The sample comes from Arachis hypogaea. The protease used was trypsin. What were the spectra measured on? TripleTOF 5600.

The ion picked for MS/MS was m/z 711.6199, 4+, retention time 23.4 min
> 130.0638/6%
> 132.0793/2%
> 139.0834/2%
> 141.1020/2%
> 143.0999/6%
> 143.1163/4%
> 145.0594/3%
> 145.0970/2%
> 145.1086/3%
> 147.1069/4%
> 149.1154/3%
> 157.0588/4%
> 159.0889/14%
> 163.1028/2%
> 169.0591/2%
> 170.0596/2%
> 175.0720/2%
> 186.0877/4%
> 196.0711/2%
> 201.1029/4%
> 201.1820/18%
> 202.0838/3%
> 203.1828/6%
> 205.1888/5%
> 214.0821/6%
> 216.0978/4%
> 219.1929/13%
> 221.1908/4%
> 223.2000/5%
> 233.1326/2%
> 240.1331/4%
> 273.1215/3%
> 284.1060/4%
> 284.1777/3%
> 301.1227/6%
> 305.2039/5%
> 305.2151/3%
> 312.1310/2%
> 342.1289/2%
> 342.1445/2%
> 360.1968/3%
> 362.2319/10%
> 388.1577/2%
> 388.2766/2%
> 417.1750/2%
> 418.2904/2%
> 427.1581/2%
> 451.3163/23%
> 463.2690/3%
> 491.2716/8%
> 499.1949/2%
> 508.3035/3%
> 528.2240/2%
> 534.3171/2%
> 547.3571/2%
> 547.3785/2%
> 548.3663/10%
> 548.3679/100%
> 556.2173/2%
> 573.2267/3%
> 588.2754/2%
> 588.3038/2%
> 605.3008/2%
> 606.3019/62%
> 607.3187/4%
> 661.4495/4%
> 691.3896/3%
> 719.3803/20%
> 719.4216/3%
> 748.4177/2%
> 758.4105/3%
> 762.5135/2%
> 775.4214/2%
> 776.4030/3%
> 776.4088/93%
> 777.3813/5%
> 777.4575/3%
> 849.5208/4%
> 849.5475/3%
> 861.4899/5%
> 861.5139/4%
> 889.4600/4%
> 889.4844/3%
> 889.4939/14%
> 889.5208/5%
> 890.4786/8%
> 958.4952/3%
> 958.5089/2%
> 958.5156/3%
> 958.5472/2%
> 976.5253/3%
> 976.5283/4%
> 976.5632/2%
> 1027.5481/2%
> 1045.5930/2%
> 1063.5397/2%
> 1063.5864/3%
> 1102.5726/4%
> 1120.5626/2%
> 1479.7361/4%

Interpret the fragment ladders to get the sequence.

The precursor ion (m/z 711.6199, charge 4+) has a neutral mass of 2842.450 Da.

y ladder from the C-terminus, baseline water + proton = 19.018:
y1 451.3163: +432.2985 = K(+304.21)
y2 548.3679: +97.0516 = P
y3 661.4495: +113.0816 = L/I
y4 762.5135: +101.0640 = T
y5 849.5475: +87.0340 = S
MH+ - last y ion: 1993.91 = an open gap

b ions, from the N-terminus, starting at a proton (1.007):
b1 362.2319: +361.2246 = G with the terminal +304.21
b2 491.2716: +129.0397 = E
b3 606.3019: +115.0303 = D
b4 719.3803: +113.0784 = L/I
b5 776.4088: +57.0285 = G
b6 889.4939: +113.0851 = L/I
b7 976.5253: +87.0314 = S
b8 1063.5397: +87.0144 = S
b9 1120.5626: +57.0229 = G

Given the precursor mass, the b ion at 1120.5626 and the y ion at 849.5475 break bonds that are 874.35 apart: an open gap

The steps fix [+304.2054]-GEDLGLSSG{874.35}STLPK[+304.2054], where a mass stands for residues that they leave open. Any L could be I.

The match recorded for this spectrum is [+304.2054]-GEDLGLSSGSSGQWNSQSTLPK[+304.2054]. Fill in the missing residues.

SSGQWNSQ accounts for the 874.35 gap (calc. 874.357).
Its calculated mass is 2842.456 Da, and the precursor gives 2842.450.

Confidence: 99%
Matched peaks:
  145.0594 int(SG)
  157.0588 int(SS-H2O)
  159.0889 immonium W
  175.0720 int(SS)
  186.0877 int(GQ)
  216.0978 int(SQ)
  362.2319 b1
  388.1577 int(WNS)
  451.3163 y1
  491.2716 b2
  548.3679 y2
  588.3038 b3-H2O
  606.3019 b3
  661.4495 y3
  691.3896 a4
  719.3803 b4
  758.4105 b5-H2O
  762.5135 y4
  775.4214 y11++
  776.4088 b5
  849.5475 y5
  861.4899 a6
  889.4939 b6
  958.5156 b7-H2O
  976.5253 b7
  1063.5397 b8
  1102.5726 b9-H2O
  1120.5626 b9
  1479.7361 b13